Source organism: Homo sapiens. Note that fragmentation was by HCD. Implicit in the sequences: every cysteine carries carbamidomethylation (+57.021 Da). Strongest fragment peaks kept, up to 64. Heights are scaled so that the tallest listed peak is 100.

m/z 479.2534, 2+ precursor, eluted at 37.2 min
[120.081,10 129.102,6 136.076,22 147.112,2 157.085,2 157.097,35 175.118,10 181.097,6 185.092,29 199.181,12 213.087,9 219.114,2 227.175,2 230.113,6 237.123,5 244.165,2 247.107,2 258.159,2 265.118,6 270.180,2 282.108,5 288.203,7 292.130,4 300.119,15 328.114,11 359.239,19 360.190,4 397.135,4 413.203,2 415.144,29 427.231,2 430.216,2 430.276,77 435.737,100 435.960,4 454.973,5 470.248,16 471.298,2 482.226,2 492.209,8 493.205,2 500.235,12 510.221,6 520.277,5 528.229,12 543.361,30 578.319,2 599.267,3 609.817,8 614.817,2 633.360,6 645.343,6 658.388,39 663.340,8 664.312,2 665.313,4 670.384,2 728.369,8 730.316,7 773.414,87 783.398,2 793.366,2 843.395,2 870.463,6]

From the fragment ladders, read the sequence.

The precursor's neutral mass is 956.492 Da, given m/z 479.2534 and charge 2+.

y ions, from the C-terminus, starting at water plus a proton (19.018):
y1 175.118: +156.100 = R
y2 288.203: +113.085 = L/I
y3 359.239: +71.036 = A
y4 430.276: +71.037 = A
y5 543.361: +113.085 = L/I
y6 658.388: +115.027 = D
y7 773.414: +115.026 = D
y8 870.463: +97.049 = P
Spacing between the final y ion and MH+: 87.04 = S

The b series is read from the N-terminus and starts from a proton (1.007):
b2 185.092: +184.085 = a mass that would fit P + S
b3 300.119: +115.027 = D
b4 415.144: +115.025 = D
b5 528.229: +113.085 = L/I
b6 599.267: +71.038 = A
Beyond the last b ion, up to the whole peptide (MH+, less water): 340.22 = an unread stretch

Answer: the peptide is SPDDIAALR, with calculated mass 956.493 Da. The steps do not tell L from I, so the letters chosen there are not shown by the ladders.

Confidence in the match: 99%
What each peak is: 157.10 = a2; 175.12 = y1; 185.09 = b2; 213.09 = internal PD; 282.11 = b3-H2O; 288.20 = y2; 300.12 = b3; 328.11 = internal PDD; 359.24 = y3; 397.14 = b4-H2O; 415.14 = b4; 430.28 = y4; 435.74 = y8++; 470.25 = parent-H2O++; 500.24 = a5; 510.22 = b5-H2O; 528.23 = b5; 543.36 = y5; 599.27 = b6; 658.39 = y6; 773.41 = y7; 870.46 = y8